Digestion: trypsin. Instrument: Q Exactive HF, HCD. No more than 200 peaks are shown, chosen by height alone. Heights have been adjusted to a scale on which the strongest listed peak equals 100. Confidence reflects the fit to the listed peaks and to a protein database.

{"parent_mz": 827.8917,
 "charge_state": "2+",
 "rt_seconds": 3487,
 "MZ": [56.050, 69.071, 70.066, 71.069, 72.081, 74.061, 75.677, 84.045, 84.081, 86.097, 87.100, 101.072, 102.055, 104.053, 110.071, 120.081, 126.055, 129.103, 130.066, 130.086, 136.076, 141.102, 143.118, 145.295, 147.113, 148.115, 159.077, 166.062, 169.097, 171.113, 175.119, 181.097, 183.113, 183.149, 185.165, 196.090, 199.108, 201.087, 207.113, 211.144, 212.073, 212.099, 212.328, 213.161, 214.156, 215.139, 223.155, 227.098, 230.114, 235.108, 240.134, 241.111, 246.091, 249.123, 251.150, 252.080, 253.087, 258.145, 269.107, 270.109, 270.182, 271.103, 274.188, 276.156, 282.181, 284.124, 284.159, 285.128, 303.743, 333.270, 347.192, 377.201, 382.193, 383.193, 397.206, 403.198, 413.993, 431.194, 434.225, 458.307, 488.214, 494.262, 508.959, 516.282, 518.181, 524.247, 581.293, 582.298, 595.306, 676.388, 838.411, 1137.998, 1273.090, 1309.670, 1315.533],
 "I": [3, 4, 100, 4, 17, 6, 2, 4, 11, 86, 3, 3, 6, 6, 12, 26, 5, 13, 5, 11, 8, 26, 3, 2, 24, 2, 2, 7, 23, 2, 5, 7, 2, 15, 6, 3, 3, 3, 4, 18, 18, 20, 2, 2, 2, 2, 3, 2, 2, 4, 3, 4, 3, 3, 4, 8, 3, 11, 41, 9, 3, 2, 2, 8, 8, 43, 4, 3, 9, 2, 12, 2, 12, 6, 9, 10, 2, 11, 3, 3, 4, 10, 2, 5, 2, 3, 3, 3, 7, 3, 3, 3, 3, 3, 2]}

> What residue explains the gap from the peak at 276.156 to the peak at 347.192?
The spacing of 71.036 matches alanine (A), whose residue mass is 71.037.

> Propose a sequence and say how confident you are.
IPADFGTDGWTFAEK
Assignment confidence: very high, 99%

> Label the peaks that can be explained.
m/z 70.066: imm. P
m/z 71.069: imm. P iso1
m/z 74.061: imm. T
m/z 84.045: imm. E-H2O
m/z 84.081: imm. K-NH3
m/z 86.097: imm. L/I
m/z 87.100: imm. L/I iso1
m/z 102.055: imm. E
m/z 120.081: imm. F
m/z 129.103: y1-H2O
m/z 130.086: y1-NH3
m/z 141.102: int PA-CO
m/z 147.113: y1
m/z 148.115: y1 iso1
m/z 159.077: int GT
m/z 169.097: int PA
m/z 183.149: a2
m/z 201.087: int AE
m/z 211.144: b2
m/z 249.123: int TF
m/z 258.145: y2-H2O
m/z 276.156: y2
m/z 282.181: b3
m/z 284.124: int PAD
m/z 285.128: int PAD iso1
m/z 347.192: y3
m/z 397.206: b4
m/z 431.194: int PADF
m/z 488.214: int PADFG
m/z 494.262: y4
m/z 595.306: y5
m/z 838.411: y7
Likely co-fragmented peptide: MHLTFEEAIFGTEK (2+, m/z 826.90): b2 269.107, y3 377.201, b3 382.193, y4 434.225, y5 581.293